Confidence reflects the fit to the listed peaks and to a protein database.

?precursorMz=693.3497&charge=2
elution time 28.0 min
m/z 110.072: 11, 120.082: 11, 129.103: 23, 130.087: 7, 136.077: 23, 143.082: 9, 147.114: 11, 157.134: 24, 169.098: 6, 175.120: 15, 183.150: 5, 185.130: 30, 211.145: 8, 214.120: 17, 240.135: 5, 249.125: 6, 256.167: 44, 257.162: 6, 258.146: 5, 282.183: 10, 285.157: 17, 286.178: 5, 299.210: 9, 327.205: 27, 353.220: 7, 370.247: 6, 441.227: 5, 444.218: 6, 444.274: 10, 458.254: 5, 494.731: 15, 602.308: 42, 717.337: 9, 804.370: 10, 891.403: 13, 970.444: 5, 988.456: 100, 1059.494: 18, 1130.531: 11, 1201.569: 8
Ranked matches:
1. ALAAAPSSN(+0.98)GSPWR (confidence 0.99)
Molecular formula: C60H92N18O20; Calculated mass: 1384.6735 Da; Intensity explained: 71%; Protein match: Large ribosomal subunit protein mL46 (MRPL46, Q9H2W6); Taxon: Homo sapiens; Observed mass: 1384.685 Da
Annotated peaks:
mz,ion
988.46,y9
256.17,b3
602.31,y5
185.13,b2
327.21,b4
157.13,a2
1059.49,y10
214.12,AAA internal
494.73,y9^2
175.12,y1
891.40,y8
1130.53,y11
804.37,y7
299.21,a4
717.34,y6
143.08,AA internal
1201.57,y12
169.10,AP internal
970.44,y9-H2O
441.23,y3-NH3
458.25,y3
240.14,AAP internal

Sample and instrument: Taxon: Homo sapiens. The sample: clinical group: histologically normal; time: adult; material: adrenal gland; extract: SDS-PAGE gel protein fractionation; method: gel fractionation, LTQ Orbitrap Velos; fraction: 17. Fragmentation: HCD.